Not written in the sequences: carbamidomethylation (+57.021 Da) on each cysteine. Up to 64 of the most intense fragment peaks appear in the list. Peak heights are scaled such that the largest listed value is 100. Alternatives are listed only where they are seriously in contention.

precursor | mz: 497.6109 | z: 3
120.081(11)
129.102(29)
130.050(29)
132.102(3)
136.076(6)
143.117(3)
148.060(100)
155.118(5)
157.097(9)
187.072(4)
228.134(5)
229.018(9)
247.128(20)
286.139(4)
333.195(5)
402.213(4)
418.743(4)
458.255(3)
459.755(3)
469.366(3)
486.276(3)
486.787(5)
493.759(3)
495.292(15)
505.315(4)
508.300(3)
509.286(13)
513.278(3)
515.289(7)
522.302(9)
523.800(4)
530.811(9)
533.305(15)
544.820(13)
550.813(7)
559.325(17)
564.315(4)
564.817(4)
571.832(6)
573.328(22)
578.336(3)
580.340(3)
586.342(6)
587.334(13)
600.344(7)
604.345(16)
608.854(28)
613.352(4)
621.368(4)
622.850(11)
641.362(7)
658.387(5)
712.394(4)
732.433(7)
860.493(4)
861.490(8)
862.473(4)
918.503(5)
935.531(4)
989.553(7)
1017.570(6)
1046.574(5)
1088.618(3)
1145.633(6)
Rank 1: KGFSIAKEGVVGAVE (very high, 99%)
PTMs: none; Chemical formula: C67H111N17O21; Error: -2.1 ppm; Cleavages seen: 10 of 14; From protein: Gamma-synuclein (SNCG, O76070); Species: Homo sapiens; Precursor neutral mass: 1489.811 Da; Order not fixed by the main ion series: K1-F3, S4-I5, V11-G12
Matched peaks: {"immonium F": 120.081, "int. GV-CO": 129.102, "y1-H2O": 130.050, "y1": 148.060, "int. GV": 157.097, "int. EG": 187.072, "int. VGA": 228.134, "y2": 247.128, "int. EGV": 286.139, "b3": 333.195, "b4-H2O": 402.213, "b9²⁺": 459.755, "a5": 505.315, "b10²⁺": 509.286, "b5-H2O": 515.289, "b5": 533.305, "y6": 573.328, "b12-H2O²⁺": 578.336, "b6-H2O": 586.342, "b12²⁺": 587.334, "b6": 604.345, "b13²⁺": 622.850, "b7": 732.433, "b8": 861.490, "b9": 918.503, "b10": 1017.570}

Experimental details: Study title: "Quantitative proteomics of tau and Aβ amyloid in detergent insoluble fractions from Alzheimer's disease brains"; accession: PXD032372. The biological source of the sample is Homo sapiens. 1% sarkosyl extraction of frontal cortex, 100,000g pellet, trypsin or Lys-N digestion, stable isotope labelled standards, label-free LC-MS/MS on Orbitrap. Sample details: material: frontal cortex; clinical group: Alzheimer's disease. Digestion of the proteins employed Lys-N. Run on Orbitrap Eclipse, fragmented with HCD.